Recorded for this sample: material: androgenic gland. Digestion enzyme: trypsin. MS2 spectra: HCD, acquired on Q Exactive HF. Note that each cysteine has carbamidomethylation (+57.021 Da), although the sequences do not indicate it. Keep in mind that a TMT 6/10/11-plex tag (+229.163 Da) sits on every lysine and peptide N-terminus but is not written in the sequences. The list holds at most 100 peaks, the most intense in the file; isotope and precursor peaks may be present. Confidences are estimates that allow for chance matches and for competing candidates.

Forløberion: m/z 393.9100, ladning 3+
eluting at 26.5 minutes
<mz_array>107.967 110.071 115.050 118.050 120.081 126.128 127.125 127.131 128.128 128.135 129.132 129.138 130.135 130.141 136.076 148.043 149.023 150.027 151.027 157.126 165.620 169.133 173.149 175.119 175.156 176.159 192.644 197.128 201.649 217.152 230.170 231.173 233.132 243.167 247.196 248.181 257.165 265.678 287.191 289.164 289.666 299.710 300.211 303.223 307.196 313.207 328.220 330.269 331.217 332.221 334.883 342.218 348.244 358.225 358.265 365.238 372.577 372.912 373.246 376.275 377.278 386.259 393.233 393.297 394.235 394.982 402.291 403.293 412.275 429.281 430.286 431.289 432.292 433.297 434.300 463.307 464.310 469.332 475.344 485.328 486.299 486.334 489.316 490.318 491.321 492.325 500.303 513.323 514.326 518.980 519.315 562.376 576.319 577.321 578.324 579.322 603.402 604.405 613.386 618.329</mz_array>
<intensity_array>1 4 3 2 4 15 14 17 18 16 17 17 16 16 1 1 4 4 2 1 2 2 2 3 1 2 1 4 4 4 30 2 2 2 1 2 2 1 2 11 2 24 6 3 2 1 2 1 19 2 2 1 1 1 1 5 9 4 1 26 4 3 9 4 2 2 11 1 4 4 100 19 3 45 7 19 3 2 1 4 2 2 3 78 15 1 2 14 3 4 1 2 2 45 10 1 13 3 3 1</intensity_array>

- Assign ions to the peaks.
  430.286 = b2; 490.318 = y3; 577.321 = b3; 433.297 = y2; 230.170 = whole tag; 376.275 = y1; 331.217 = b1; 431.289 = b2 iso1; 128.128 = tag reporter; 127.131 = tag reporter; 129.138 = tag reporter; 129.132 = tag reporter; 130.141 = tag reporter; 128.135 = tag reporter; 130.135 = tag reporter; 491.321 = y3 iso1; 126.128 = tag reporter; 513.323 = b3-CH4SO; 127.125 = tag reporter; 603.402 = y4; 402.291 = a2; 578.324 = b3 iso1; 372.577 = precursor-CH4SO+++; 434.300 = y2 iso1; 372.912 = precursor-CH4SO+++ iso1; 412.275 = b2-H2O; 377.278 = y1 iso1; 217.152 = y2++; 432.292 = b2 iso2; 514.326 = b3-CH4SO iso1; 303.223 = a1; 604.405 = y4 iso1; 115.050 = GG internal; 231.173 = whole tag iso1; 332.221 = b1 iso1; 579.322 = b3 iso2; 492.325 = y3 iso2; 403.293 = a2 iso1; 358.265 = y1-H2O; 373.246 = precursor-CH4SO+++ iso2

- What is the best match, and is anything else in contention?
  TVM[Oxidation]IGGK - 99%

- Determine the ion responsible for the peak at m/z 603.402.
  The peak at m/z 603.402 comes from y4, that is, the last 4 residues (IGGK), charge 1+.

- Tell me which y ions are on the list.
  y1, y2, y3 and y4.

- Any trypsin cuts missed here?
  Missed sites: 0.

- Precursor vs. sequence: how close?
  m/z (calc) = 393.9106; error = -1.4 ppm.